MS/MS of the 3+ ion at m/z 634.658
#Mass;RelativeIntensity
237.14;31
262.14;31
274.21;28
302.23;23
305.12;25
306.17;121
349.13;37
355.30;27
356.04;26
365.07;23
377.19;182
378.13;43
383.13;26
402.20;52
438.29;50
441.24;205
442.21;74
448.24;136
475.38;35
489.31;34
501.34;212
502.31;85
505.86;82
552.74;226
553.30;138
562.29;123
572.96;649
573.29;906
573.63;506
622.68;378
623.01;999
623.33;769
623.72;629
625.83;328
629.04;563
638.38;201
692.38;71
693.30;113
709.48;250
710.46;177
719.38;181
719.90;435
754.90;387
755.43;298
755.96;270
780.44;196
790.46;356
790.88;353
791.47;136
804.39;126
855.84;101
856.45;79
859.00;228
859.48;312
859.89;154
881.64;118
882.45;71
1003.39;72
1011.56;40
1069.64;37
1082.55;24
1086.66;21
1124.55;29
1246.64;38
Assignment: QGHAADLQAETAAHNIVR
Match confidence: 99%
Modified residues: none; Elemental formula: C79H128N28O27; Calculated mass: 1900.9504 Da; Cleavages seen: 12 of 17; Source protein: Pyridine nucleotide-disulfide oxidoreductase (BAE27_15870, A0A1E7YIQ5); Position in protein: 300-317; Order taken from the database: Q1-G2, D6-L7, Q8-A9, N15-I16, V17-R18
Labelled peaks:
y2 +VR	274.21
y4 +NI	501.34
y5 +H	638.38
y6 +A	709.48
y7 +A	780.44
y8 +T	881.64
y8++	441.24
y9++ +E	505.86
y13++	719.38
y14++ +A	754.90
y15++ +A	790.46
y16++ +H	859.00
y16+++	573.29
b7	693.30
b3-H2O	305.12
b3-NH3	306.17
b4-NH3	377.19
b5-NH3	448.24
b8-NH3	804.39
b10-H2O	1003.39
b11-H2O++	552.74
b13-H2O	1246.64
b17-H2O++ or b17-NH3++	855.84
parent-H2O+++	629.04
b4-NH3 M+1	378.13
y4 M+1	502.31
y8 M+1	882.45

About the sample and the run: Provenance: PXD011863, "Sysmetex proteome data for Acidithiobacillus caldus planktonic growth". Taxonomy: Acidithiobacillus caldus. Protease used: trypsin. The instrument in this experiment was LTQ Orbitrap Elite. Fragment m/z values are accurate only to about 0.5.